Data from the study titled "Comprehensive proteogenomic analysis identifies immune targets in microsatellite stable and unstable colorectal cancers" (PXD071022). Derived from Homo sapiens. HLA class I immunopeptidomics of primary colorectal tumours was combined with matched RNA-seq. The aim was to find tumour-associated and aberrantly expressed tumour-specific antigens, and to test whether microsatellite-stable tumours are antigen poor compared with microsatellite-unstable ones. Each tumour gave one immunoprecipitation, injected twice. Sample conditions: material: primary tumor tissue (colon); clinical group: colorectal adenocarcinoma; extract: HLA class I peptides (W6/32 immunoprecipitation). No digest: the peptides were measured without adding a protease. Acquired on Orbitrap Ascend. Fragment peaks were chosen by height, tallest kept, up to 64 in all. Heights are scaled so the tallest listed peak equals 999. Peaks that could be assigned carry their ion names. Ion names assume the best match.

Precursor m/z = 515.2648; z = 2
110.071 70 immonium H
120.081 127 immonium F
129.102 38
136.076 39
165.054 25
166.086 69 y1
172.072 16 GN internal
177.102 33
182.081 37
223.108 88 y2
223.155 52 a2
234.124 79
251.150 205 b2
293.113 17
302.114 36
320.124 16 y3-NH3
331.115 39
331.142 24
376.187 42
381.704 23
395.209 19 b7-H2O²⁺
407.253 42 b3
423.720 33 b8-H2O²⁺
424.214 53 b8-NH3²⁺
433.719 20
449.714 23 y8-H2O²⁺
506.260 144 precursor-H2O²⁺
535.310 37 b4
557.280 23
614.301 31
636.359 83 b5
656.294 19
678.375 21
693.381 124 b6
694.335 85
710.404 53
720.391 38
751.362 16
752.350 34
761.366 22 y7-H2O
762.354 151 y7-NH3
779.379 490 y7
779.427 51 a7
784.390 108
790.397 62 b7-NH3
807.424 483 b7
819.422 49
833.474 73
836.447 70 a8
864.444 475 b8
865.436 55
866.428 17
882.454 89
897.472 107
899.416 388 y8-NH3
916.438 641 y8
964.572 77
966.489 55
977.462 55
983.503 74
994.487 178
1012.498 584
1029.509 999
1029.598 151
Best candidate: LHRQTGNGF
Confidence: 99%
Monoisotopic mass: 1028.5152 Da; Matched intensity: 54%; Cleavages seen: 8 of 8; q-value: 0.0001; Protein: Laminin subunit gamma-2 (LAMC2, Q13753); Measured neutral mass: 1028.515 Da; Residues the ladder does not order: none